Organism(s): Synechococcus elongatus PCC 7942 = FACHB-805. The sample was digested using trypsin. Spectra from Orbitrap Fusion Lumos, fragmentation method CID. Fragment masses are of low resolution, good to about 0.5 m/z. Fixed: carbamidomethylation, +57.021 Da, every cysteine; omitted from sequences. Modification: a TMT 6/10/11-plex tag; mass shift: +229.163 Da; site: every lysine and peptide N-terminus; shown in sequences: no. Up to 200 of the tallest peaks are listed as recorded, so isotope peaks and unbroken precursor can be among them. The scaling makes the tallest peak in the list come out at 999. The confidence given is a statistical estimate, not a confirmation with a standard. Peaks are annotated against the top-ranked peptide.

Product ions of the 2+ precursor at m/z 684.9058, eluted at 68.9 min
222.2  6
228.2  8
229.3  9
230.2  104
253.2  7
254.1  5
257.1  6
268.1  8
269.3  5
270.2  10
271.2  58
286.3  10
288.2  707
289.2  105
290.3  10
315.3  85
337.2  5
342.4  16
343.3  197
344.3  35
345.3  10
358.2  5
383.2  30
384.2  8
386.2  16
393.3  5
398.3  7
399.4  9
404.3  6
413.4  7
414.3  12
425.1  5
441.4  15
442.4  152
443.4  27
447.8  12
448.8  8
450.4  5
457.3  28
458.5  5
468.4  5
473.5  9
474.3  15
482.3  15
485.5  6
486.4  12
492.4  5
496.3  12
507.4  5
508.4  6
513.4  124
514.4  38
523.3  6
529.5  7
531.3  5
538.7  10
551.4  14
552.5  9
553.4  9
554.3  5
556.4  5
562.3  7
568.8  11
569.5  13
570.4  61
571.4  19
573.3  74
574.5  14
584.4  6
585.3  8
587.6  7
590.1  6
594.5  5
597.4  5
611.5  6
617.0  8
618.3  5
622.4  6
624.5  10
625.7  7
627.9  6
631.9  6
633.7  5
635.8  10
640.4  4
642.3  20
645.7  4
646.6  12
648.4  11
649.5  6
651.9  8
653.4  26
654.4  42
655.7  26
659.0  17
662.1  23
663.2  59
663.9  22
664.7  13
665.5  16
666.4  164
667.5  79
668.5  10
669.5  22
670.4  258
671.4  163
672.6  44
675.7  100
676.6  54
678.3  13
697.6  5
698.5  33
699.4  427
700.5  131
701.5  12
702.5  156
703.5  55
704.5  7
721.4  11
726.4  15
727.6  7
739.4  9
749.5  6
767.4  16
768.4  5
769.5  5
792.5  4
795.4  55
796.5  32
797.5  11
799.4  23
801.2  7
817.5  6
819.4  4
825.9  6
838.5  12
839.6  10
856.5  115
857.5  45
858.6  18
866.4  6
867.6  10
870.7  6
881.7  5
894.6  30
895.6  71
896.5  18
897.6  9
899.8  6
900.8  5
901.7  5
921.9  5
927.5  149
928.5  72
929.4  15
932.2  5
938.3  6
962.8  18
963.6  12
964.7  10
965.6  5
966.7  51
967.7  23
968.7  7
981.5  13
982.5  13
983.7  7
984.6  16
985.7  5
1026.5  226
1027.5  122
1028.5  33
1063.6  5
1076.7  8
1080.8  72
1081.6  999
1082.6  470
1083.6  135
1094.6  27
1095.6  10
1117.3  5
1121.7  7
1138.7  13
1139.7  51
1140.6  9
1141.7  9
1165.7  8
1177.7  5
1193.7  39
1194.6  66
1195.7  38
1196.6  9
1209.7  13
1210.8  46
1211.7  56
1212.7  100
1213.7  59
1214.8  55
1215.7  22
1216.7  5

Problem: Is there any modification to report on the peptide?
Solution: No, none.

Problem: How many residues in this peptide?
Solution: 11 amino acid residues.

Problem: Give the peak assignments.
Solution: 1081.6 b9; 288.2 y2; 1082.6 b9 iso1; 699.4 b5; 670.4 y6; 1026.5 y10; 343.3 b1; 442.4 b2; 927.5 y9; 700.5 b5 iso1; 513.4 b3; 1027.5 y10 iso1; 856.5 y8; 675.7 parent-H2O(2+); 315.3 a1; 573.3 y5; 928.5 y9 iso1; 895.6 b7; 1194.6 b10; 570.4 b4; 271.2 y2-NH3; 966.7 b8; 857.5 y8 iso1; 1195.7 b10 iso1; 514.4 b3 iso1; 796.5 b6; 457.3 y4-NH3; 443.4 b2 iso1; 653.4 y6-NH3; 799.4 y7; 967.7 b8 iso1; 571.4 b4 iso1; 896.5 b7 iso1; 574.5 y5 iso1; 797.5 b6 iso1; 458.5 y4-NH3 iso1

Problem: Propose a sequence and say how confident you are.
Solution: IVAGEPVADLR
Chance of being right: 0.99
Close rivals: none found

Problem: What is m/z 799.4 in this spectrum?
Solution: The identity of the m/z 799.4 peak is y7: the last 7 residues (EPVADLR), charge 1+.

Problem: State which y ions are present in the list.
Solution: y2, y5, y6, y7, y8, y9 and y10.